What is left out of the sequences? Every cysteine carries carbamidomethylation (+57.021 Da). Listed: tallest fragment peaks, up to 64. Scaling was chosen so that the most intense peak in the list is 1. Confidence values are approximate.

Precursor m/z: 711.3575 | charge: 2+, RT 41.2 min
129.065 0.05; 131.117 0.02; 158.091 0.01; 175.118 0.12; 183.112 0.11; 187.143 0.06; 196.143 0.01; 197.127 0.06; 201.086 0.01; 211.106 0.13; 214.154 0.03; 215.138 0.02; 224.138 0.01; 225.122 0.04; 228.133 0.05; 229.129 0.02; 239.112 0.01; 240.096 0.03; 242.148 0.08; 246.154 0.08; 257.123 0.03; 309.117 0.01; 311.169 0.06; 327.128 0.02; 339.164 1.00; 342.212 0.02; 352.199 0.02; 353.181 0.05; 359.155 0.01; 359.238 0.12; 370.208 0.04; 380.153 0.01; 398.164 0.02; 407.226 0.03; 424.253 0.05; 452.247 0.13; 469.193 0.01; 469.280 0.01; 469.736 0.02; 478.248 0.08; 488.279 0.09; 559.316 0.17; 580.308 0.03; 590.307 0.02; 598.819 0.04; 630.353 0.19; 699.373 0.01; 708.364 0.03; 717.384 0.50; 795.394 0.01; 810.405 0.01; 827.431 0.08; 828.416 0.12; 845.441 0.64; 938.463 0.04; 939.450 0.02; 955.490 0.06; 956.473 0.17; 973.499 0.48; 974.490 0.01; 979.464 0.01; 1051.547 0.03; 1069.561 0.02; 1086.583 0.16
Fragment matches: [(979.464, "y8"), (215.138, "b2 +TI"), (197.127, "b2-H2O"), (187.143, "a2")]
Candidate sequences:
#1 TIEVEAENFELK, 55%
#2 none of these, 45%
Neutral mass: 1420.700 Da

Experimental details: Protein digestion was performed with trypsin. Mass spectrometer: Orbitrap Exploris 480. Fragmentation method: HCD.